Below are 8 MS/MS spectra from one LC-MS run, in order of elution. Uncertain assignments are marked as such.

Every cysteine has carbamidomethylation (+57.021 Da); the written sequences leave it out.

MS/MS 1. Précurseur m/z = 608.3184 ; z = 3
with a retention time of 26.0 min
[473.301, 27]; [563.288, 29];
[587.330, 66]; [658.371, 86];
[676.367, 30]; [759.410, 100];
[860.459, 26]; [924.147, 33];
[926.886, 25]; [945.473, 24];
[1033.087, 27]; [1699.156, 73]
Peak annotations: 587.330 [y5] | 658.371 [y6 +A] | 759.410 [y7 +T] | 860.459 [y8 +T] | 563.288 [b5] | 676.367 [b6 +I] | 945.473 [b9-H2O]
Best match: KPSSYIADTTTANAQVR (confidence 0.90)
Formula: C77H127N23O28 | Monoisotopic mass: 1821.9221 Da

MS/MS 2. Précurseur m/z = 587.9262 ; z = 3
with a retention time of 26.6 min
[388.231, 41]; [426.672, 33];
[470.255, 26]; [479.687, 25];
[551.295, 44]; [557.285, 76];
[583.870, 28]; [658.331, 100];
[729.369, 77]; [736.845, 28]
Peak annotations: 470.255 [y4] | 557.285 [y5 +S] | 658.331 [y6 +T] | 729.369 [y7 +A]
Best match: TPEM[Oxidation]MYTYATSAHSR (confidence 0.45); alternatively TPEMM[Oxidation]YTYATSAHSR (confidence 0.45)
These differ only in where the modification sits.

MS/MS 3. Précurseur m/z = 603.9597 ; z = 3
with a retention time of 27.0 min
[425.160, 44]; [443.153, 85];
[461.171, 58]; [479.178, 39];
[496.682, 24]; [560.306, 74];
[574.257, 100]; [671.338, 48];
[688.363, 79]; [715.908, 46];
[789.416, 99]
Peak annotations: 560.306 [y5] | 688.363 [y6 +Q] | 789.416 [y7 +T] | 479.178 [b4] | 671.338 [y6-NH3] | 461.171 [b4-H2O] | 574.257 [b5-H2O]
Best match: EM[Oxidation]TTIVGDGTTQEAVNK (confidence 0.90)
Formula: C73H124N20O31S | Monoisotopic mass: 1808.8462 Da

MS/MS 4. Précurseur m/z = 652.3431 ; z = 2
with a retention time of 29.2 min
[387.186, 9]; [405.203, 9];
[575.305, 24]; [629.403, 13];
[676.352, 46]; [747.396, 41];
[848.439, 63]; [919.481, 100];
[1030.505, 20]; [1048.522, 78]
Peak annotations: 405.203 [y3 +EEK] | 575.305 [y5 +GL] | 676.352 [y6 +T] | 747.396 [y7 +A] | 848.439 [y8 +T] | 919.481 [y9 +A] | 1048.522 [y10 +E] | 387.186 [y3-H2O] | 1030.505 [y10-H2O]
Best match: AALEATATGLEEK (confidence 0.99)
Formula: C55H94N14O22 | Monoisotopic mass: 1302.6667 Da

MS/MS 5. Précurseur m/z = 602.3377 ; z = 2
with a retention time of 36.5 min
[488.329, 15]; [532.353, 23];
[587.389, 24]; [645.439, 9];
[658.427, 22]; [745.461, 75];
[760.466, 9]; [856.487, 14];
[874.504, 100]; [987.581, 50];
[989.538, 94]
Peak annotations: 587.389 [y5] | 658.427 [y6 +A] | 745.461 [y7 +S] | 874.504 [y8 +E] | 987.581 [y9 +I] | 856.487 [y8-H2O]
Best match: SEIESAVSLLR (confidence 0.99)
Formula: C51H90N14O19 | Monoisotopic mass: 1202.6507 Da

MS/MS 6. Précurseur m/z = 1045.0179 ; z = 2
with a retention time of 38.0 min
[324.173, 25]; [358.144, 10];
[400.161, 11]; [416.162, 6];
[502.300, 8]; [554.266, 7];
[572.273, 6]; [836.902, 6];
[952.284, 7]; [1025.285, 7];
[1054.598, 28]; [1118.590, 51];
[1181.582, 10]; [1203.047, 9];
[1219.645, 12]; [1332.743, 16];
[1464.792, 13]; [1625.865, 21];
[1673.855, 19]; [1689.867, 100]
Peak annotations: 502.300 [y6] | 1118.590 [y12] | 1219.645 [y13 +T] | 1332.743 [y14 +L] | 1689.867 [y17 +PEM] | 400.161 [b5] | 1054.598 [y12-CH4SO] | 1625.865 [y17-CH4SO] | 358.144 [internal MPE]
Best match: GGPGMPEMLTPTSAIM[Oxidation]GAGLGK (confidence 0.60); alternatively other (confidence 0.40)

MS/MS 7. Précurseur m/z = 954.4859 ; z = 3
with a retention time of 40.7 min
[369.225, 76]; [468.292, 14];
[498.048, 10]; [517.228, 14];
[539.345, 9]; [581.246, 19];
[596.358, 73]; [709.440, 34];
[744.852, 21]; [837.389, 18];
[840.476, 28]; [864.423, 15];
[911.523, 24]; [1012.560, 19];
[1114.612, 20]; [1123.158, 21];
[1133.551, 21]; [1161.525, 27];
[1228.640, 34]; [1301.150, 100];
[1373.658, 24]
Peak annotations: 369.225 [y3 +PPR] | 468.292 [y4 +V] | 596.358 [y6 +GA] | 709.440 [y7 +L] | 840.476 [y8 +M] | 911.523 [y9 +A] | 1012.560 [y10 +T] | 1228.640 [y12 +DT] | 1301.150 [y24 2+] | 1133.551 [b20 2+] | 1161.525 [b10-NH3]
Best match: FIPSNTFAHYDQVLDTTAMLGAVPPR (confidence 0.90)
Formula: C130H197N33O38S | Monoisotopic mass: 2860.4218 Da

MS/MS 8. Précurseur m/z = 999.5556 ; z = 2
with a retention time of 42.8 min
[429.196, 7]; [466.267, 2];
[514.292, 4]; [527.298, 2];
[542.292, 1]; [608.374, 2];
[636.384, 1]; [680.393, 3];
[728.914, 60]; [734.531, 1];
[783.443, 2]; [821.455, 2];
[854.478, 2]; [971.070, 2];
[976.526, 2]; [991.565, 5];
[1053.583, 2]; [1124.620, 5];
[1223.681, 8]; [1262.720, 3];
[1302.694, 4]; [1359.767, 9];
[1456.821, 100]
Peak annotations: 821.455 [y8] | 991.565 [y10 +GL] | 1262.720 [y13 +SAL] | 1359.767 [y14 +P] | 680.393 [y14 2+] | 1456.821 [y15 +P] | 728.914 [y15 2+] | 429.196 [b4] | 542.292 [b5 +L] | 514.292 [a5] | 466.267 [internal PPSAL]
Best match: EIEGLPPSALGLFAQAAVSK (confidence 0.90)
Formula: C91H148N22O28 | Monoisotopic mass: 1997.0833 Da

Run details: Sample source (organism): Arabidopsis thaliana. Experimental condition: strain: Col-0; time: 2.5 weeks growth; medium: soil, 16 hour photoperiod. Digestion of the proteins employed trypsin. Note that the instrument was Q Exactive.